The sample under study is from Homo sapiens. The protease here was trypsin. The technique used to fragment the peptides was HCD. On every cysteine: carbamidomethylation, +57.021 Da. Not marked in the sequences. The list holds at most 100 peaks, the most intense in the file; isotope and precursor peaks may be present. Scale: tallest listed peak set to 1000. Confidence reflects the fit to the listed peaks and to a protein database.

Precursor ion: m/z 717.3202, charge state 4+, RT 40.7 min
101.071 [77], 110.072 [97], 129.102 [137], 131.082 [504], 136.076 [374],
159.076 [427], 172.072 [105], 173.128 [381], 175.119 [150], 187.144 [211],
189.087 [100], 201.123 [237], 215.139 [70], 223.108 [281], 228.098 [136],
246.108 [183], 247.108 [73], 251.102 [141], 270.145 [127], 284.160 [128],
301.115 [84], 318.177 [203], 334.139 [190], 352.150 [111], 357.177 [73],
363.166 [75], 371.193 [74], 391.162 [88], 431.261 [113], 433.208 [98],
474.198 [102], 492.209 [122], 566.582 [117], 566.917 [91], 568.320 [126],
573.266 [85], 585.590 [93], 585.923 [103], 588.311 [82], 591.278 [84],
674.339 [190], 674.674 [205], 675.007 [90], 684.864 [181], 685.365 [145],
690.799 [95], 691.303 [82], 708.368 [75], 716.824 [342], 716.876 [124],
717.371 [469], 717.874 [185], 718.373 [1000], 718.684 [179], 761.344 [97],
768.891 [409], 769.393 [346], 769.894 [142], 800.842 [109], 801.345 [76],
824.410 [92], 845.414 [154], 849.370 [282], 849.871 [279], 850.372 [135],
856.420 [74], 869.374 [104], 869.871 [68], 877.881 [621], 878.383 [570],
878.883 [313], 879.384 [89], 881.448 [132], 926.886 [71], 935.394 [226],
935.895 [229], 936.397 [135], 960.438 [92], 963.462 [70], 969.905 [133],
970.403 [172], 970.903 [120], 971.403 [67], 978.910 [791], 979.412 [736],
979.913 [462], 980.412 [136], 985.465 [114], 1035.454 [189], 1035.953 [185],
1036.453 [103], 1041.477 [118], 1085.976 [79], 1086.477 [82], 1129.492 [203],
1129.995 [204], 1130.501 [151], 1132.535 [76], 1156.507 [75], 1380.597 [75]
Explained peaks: Imm-H 110.072, y1-H2O 129.102, a2 131.082, Imm-Y 136.076, b2 159.076, NG internal 172.072, TV-CO internal 173.128, TI-CO internal 187.144, ST internal 189.087, TV internal 201.123, TI internal 215.139, SY-CO internal 223.108, b3-H2O 228.098, b3 246.108, SY internal 251.102, y3 318.177, SYT-H2O internal 334.139, SYT internal 352.150, b4-H2O 391.162, y4 431.261, b5-H2O 492.209, y15+++ 566.582, y15+++ 13C 566.917, y5 568.320, y16+++ 585.590, y16+++ 13C 585.923, b6-H2O 591.278, y12++ 690.799, y12++ 13C 691.303, y14++ 800.842, y14++ 13C 801.345, y15++ 849.370, y15++ 13C 849.871, y15++ 13C2 850.372, y16-NH3++ 869.374, y16-NH3++ 13C 869.871, y16++ 877.881, y16++ 13C 878.383, y16++ 13C2 878.883, y16++ 13C3 879.384, y8 881.448, y17-NH3++ 926.886, y17++ 935.394, y17++ 13C 935.895, y17++ 13C2 936.397, y18-H2O++ 969.905, y18-H2O++ 13C 970.403, y18-H2O++ 13C2 970.903, y18-H2O++ 13C3 971.403, y18++ 978.910, y18++ 13C 979.412, y18++ 13C2 979.913, y18++ 13C3 980.412, y19++ 1035.454, y19++ 13C 1035.953, y19++ 13C2 1036.453, y9 1041.477, y20++ 1085.976, y20++ 13C 1086.477, y21++ 1129.492, y21++ 13C 1129.995, y21++ 13C2 1130.501, y10 1156.507, y12 1380.597
Proposed sequence: SASYTVSTISDGPGYSHDCPSEHLNGK
P(correct): 0.99
Intensity explained: 67%
Backbone bonds with an ion: 17 of 26
Protein: Calcitonin gene-related peptide type 1 receptor (CALCRL, Q16602)
Species: Homo sapiens